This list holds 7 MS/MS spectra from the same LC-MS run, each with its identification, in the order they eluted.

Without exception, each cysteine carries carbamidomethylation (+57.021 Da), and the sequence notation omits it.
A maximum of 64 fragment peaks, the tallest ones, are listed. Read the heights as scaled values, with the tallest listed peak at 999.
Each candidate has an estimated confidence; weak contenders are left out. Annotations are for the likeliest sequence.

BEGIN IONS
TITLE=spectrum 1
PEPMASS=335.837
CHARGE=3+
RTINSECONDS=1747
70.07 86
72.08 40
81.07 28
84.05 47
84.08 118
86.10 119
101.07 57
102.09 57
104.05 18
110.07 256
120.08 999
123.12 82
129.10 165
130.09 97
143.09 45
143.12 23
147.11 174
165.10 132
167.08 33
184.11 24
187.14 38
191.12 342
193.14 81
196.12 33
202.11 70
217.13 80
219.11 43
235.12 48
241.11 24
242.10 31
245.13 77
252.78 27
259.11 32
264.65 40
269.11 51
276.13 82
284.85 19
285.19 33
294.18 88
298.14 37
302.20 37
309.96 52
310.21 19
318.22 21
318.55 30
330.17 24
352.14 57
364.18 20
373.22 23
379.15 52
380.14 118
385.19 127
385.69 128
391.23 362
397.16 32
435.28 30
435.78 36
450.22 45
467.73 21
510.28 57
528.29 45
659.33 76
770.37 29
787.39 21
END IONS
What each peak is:
m/z 147.11: y1
m/z 294.18: y2
m/z 391.23: y3
m/z 196.12: y3²⁺
m/z 528.29: y4
m/z 264.65: y4²⁺
m/z 659.33: y5
m/z 330.17: y5²⁺
m/z 787.39: y6
m/z 467.73: y7²⁺
m/z 219.11: b2
m/z 129.10: y1-H2O
m/z 130.09: y1-NH3
m/z 373.22: y3-H2O
m/z 510.28: y4-H2O
m/z 770.37: y6-NH3
m/z 385.69: y6-NH3²⁺
m/z 191.12: a2
m/z 217.13: int(PF-CO)
m/z 235.12: int(HP)
m/z 241.11: int(MH-CO)
m/z 245.13: int(PF)
m/z 269.11: int(MH)
m/z 276.13: int(FQ)
m/z 397.16: int(QMH)
m/z 70.07: imm. P
m/z 84.05: imm. Q-NH3
m/z 84.08: imm. K-NH3
m/z 101.07: imm. Q
m/z 104.05: imm. M
m/z 110.07: imm. H
m/z 120.08: imm. F
Putative IDs:
1. AFQMHPFK 0.99
Intensity explained: 70% | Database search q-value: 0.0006 | From protein: Large ribosomal subunit protein bL25 (rplY, Q0KEP9)

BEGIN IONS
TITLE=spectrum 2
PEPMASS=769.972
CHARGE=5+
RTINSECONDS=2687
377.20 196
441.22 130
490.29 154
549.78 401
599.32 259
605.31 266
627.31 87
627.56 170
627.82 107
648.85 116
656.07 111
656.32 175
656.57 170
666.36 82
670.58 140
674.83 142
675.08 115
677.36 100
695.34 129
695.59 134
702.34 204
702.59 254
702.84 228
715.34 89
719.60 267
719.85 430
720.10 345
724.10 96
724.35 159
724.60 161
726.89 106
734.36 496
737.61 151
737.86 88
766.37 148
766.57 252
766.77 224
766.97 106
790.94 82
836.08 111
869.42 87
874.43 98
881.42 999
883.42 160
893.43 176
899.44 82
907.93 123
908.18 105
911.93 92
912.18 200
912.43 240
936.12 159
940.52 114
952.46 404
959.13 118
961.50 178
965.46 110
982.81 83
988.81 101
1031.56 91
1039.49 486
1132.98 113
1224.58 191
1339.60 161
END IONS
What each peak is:
m/z 377.20: y3
m/z 490.29: y4
m/z 605.31: y5
m/z 734.36: y6
m/z 881.42: y7
m/z 441.22: y7²⁺
m/z 952.46: y8
m/z 1039.49: y9
m/z 1224.58: y11
m/z 1339.60: y12
m/z 961.50: b9
m/z 549.78: b10²⁺
m/z 599.32: b11²⁺
m/z 648.85: b12²⁺
m/z 677.36: b13²⁺
m/z 726.89: b14²⁺
m/z 790.94: b15²⁺
Putative IDs:
1. TVGDKLEAFHVVGVKPGFNNHEEN(+0.98)GQSAFEDITEK isolated at M+2 0.85
2. anything else 0.15
Intensity explained: 40% | From protein: Alkyl hydroperoxide reductase C (H16_A1460, Q0KBM6)

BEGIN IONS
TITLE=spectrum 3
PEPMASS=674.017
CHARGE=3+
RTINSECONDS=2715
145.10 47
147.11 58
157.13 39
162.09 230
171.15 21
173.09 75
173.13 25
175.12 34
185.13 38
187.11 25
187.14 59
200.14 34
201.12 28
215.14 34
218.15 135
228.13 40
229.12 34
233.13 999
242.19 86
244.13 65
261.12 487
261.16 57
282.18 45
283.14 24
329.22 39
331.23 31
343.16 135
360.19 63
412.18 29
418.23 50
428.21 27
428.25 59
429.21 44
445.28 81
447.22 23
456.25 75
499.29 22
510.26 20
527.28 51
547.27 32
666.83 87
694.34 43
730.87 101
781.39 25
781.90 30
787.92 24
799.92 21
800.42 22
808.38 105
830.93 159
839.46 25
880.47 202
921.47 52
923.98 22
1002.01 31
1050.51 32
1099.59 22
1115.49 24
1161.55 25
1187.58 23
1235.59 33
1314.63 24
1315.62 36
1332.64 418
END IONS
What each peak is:
m/z 147.11: y1
m/z 218.15: y2
m/z 418.23: y4
m/z 547.27: y5
m/z 694.34: y6
m/z 808.38: y7
m/z 921.47: y8
m/z 1050.51: y9
m/z 1235.59: y11
m/z 1332.64: y12
m/z 666.83: y12²⁺
m/z 730.87: y13²⁺
m/z 830.93: y15²⁺
m/z 880.47: y16²⁺
m/z 261.12: b2
m/z 360.19: b3
m/z 447.22: b4
m/z 200.14: y2-H2O
m/z 201.12: y2-NH3
m/z 1161.55: y10-NH3
m/z 1314.63: y12-H2O
m/z 1315.62: y12-NH3
m/z 429.21: b4-H2O
m/z 233.13: a2
m/z 187.11: int(VS)
m/z 228.13: int(IN)
m/z 242.19: int(LK)
m/z 283.14: int(PGQ)
m/z 329.22: int(SLK)
m/z 412.18: int(PGQE)
m/z 428.21: int(GQEI)
Putative IDs:
1. (+26.02)-AYVSLKPGQEINFEAEAK 0.85
2. anything else 0.15
Intensity explained: 70% | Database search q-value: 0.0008 | From protein: Large ribosomal subunit protein uL23 (rplW, Q0K621)

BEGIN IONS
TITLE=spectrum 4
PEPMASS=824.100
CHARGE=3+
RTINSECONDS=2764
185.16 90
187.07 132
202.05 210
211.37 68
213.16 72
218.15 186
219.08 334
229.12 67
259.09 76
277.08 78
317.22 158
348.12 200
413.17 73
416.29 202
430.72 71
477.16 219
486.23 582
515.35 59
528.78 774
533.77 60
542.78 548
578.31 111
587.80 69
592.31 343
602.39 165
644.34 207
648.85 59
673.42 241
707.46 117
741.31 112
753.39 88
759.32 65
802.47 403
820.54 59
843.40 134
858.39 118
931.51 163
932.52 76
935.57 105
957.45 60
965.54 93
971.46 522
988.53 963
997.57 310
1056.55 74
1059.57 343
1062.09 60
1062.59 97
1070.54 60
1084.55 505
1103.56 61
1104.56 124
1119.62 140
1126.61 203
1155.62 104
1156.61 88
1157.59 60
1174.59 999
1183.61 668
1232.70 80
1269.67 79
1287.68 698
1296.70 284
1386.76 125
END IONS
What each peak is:
m/z 218.15: y2
m/z 317.22: y3
m/z 416.29: y4
m/z 515.35: y5
m/z 602.39: y6
m/z 673.42: y7
m/z 802.47: y8
m/z 931.51: y9
m/z 988.53: y10
m/z 1059.57: y11
m/z 1174.59: y12
m/z 587.80: y12²⁺
m/z 1287.68: y13
m/z 644.34: y13²⁺
m/z 997.57: y19²⁺
m/z 1062.09: y20²⁺
m/z 1126.61: y21²⁺
m/z 219.08: b2
m/z 348.12: b3
m/z 477.16: b4
m/z 843.40: b7
m/z 971.46: b8
m/z 486.23: b8²⁺
m/z 1084.55: b9
m/z 542.78: b9²⁺
m/z 1183.61: b10
m/z 592.31: b10²⁺
m/z 1296.70: b11
m/z 648.85: b11²⁺
m/z 1269.67: y13-H2O
m/z 413.17: b4-CH4SO
m/z 533.77: b9-H2O²⁺
m/z 1119.62: b10-CH4SO
m/z 1232.70: b11-CH4SO
m/z 1056.55: a9
m/z 1155.62: a10
m/z 185.16: int(IV-CO)
m/z 187.07: int(N(+0.98)A)
m/z 213.16: int(IV)
m/z 229.12: int(LN(+0.98))
m/z 259.09: int(EE)
m/z 277.08: int(M(+15.99)E)
m/z 707.46: int(PLRQIV)
m/z 1062.59: y20²⁺ isotope
Putative IDs:
1. AM(+15.99)EEPLRQIVLN(+0.98)AGEEASVVVAK 0.99
Intensity explained: 82% | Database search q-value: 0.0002 | From protein: Chaperonin GroEL (groEL, Q0KDR7)

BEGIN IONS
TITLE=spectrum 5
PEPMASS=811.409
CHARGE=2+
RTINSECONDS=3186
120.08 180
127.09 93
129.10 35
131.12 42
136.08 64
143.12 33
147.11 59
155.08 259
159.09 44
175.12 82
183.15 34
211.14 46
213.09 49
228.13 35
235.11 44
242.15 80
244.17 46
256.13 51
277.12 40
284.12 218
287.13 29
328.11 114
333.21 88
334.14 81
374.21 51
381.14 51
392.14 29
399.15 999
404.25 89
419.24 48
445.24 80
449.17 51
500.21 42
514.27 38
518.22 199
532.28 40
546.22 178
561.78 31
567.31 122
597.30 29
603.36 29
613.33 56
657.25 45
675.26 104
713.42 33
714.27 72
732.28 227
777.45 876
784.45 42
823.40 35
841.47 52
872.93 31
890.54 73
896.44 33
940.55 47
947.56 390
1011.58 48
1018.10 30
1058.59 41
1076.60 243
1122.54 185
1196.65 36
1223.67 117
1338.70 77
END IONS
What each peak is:
m/z 147.11: y1
m/z 333.21: y3
m/z 404.25: y4
m/z 567.31: y5
m/z 777.45: y7
m/z 890.54: y8
m/z 947.56: y9
m/z 1076.60: y10
m/z 1223.67: y11
m/z 1338.70: y12
m/z 155.08: b2
m/z 284.12: b3
m/z 399.15: b4
m/z 546.22: b5
m/z 675.26: b6
m/z 732.28: b7
m/z 129.10: y1-H2O
m/z 1058.59: y10-H2O
m/z 381.14: b4-H2O
m/z 657.25: b6-H2O
m/z 714.27: b7-H2O
m/z 127.09: a2
m/z 256.13: a3
m/z 518.22: a5
m/z 183.15: int(IP-CO)
m/z 211.14: int(IP)
m/z 235.11: int(YA)
m/z 277.12: int(FE)
m/z 334.14: int(FEG)
m/z 374.21: int(PIY)
m/z 392.14: int(EDF)
m/z 445.24: int(PIYA)
m/z 449.17: int(GEDF)
m/z 532.28: int(PIYAS)
m/z 120.08: imm. F
m/z 136.08: imm. Y
Putative IDs:
1. (+26.02)-AGEDFEGIPIYASVK 0.90
Intensity explained: 80% | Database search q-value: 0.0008 | From protein: Succinate--CoA ligase [ADP-forming] subunit alpha (sucD, Q0KE74)

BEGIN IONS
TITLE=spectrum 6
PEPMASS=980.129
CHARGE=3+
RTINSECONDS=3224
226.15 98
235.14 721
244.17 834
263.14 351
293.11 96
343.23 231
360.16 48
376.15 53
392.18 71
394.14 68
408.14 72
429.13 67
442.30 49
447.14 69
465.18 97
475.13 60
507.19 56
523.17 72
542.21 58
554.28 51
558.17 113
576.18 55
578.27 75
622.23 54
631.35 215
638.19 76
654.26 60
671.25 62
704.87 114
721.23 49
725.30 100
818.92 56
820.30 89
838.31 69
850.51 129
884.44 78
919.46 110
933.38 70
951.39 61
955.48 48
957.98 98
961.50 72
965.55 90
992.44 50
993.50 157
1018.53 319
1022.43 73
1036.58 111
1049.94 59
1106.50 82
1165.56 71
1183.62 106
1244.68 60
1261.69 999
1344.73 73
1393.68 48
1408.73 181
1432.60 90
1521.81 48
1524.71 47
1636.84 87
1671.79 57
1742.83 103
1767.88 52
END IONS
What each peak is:
m/z 244.17: y2
m/z 343.23: y3
m/z 442.30: y4
m/z 850.51: y8
m/z 965.55: y9
m/z 1036.58: y10
m/z 1261.69: y12
m/z 631.35: y12²⁺
m/z 1408.73: y13
m/z 704.87: y13²⁺
m/z 1521.81: y14
m/z 1636.84: y15
m/z 818.92: y15²⁺
m/z 1767.88: y16
m/z 884.44: y16²⁺
m/z 957.98: y17²⁺
m/z 993.50: y18²⁺
m/z 263.14: b2
m/z 392.18: b3
m/z 622.23: b5
m/z 838.31: b7
m/z 951.39: b8
m/z 1022.43: b9
m/z 226.15: y2-H2O
m/z 1344.73: y13-CH4SO
m/z 961.50: y18-CH4SO²⁺
m/z 820.30: b7-H2O
m/z 933.38: b8-H2O
m/z 235.14: a2
m/z 293.11: int(YE)
m/z 360.16: int(MDI)
m/z 376.15: int(DIM(+15.99))
m/z 394.14: int(FMD)
m/z 408.14: int(YED)
m/z 447.14: int(DDDT)
m/z 465.18: int(AFMD)
m/z 475.13: int(EDDD)
m/z 507.19: int(MDIM(+15.99))
m/z 523.17: int(YEDD)
Putative IDs:
1. VYEDDDTIAFMDIM(+15.99)PQADGHTLVVPK isolated at M+2 0.99
Intensity explained: 75% | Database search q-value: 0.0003 | From protein: Diadenosine tetraphosphate (Ap4A) hydrolase (H16_A0281, Q0KEY9)

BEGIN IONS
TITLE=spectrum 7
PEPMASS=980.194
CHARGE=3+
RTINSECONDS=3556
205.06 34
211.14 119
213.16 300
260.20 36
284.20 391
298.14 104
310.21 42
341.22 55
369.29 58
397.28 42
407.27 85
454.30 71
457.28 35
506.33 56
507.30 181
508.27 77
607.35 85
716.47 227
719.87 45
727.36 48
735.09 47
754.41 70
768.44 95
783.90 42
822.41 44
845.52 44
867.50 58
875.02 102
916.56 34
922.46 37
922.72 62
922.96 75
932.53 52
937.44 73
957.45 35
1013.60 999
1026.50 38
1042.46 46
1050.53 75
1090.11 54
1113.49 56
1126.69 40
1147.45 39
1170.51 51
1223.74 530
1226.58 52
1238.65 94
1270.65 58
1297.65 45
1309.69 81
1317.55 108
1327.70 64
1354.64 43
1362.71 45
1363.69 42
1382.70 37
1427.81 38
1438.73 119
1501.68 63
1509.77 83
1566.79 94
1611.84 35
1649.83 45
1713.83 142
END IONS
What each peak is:
m/z 260.20: y2
m/z 407.27: y3
m/z 506.33: y4
m/z 310.21: y5²⁺
m/z 716.47: y6
m/z 845.52: y7
m/z 916.56: y8
m/z 1013.60: y9
m/z 507.30: y9²⁺
m/z 1126.69: y10
m/z 1223.74: y11
m/z 1427.81: y13
m/z 1270.65: y24²⁺
m/z 1362.71: y26²⁺
m/z 213.16: b2
m/z 284.20: b3
m/z 397.28: b4
m/z 454.30: b5
m/z 1238.65: b12
m/z 1309.69: b13
m/z 1438.73: b14
m/z 719.87: b14²⁺
m/z 1509.77: b15
m/z 1566.79: b16
m/z 783.90: b16²⁺
m/z 1713.83: b17
m/z 1649.83: b17-CH4SO
m/z 369.29: a4
m/z 205.06: int(GM(+15.99))
m/z 211.14: int(PL)
m/z 298.14: int(PAE)
m/z 341.22: int(VAIG)
m/z 457.28: int(PIVF)
m/z 508.27: int(PLPAE)
m/z 607.35: int(PAEPIV)
Putative IDs:
1. IVAIGLNYADHAAEAGM(+15.99)PLPAEPIVFLK isolated at M+2 0.99
Intensity explained: 73% | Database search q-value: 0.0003 | From protein: 2-Keto-4-pentenoate hydratase/2-oxohepta-3-ene-1,7-dioic acid hydratase (H16_A0072, Q0KFJ7)

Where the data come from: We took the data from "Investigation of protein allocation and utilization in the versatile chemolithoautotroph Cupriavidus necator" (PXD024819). Sample species: Cupriavidus necator H16. The sample: strain: H16 (DSM 428); genome: GCA_000009285.2; material: whole cells; setting: chemostat steady state; medium: minimal medium, ammonium limitation (fructose carbon source); dilution rate: 0.20 per hour. Proteolysis: trypsin. The instrument was Q Exactive HF, and the fragmentation method was HCD.